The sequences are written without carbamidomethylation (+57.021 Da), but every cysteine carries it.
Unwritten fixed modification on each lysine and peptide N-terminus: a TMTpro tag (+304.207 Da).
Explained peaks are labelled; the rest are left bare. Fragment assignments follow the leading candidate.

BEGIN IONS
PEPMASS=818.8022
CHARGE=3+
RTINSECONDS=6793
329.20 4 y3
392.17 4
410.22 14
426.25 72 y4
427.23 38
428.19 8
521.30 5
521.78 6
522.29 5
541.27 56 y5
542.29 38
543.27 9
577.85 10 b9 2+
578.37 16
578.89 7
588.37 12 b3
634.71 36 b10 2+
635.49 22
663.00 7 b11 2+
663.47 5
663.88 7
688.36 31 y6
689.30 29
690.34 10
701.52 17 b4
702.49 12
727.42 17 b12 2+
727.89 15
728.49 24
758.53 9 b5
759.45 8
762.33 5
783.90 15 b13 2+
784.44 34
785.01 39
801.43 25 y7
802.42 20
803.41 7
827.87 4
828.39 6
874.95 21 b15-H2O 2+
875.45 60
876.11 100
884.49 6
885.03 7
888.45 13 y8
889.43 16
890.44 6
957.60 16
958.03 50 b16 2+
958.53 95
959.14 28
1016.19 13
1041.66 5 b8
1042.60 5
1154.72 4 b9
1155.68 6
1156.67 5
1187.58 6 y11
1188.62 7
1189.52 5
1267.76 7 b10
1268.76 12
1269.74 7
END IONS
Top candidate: LAVLGPGELIGELSLFDPGPR
Probability correct: 0.99
Runners-up: none in contention
Molecular formula: C107[13C]7H185N25[15N]2O32
Intensity explained: 34%
Bonds covered: 14 of 20
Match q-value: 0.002
Termini: one end was not made by the enzyme
Order not fixed by the main ion series: L1-V3, P6-E8, G19-R21

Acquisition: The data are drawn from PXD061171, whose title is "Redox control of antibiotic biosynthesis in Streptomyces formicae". The sample derives from Streptomyces formicae. Sample details: material: whole-cell biomass; medium: SFM agar; time: 5 days growth. enzyme=trypsin. Acquisition: CID on Orbitrap Eclipse. Fragment m/z values are accurate only to about 0.5.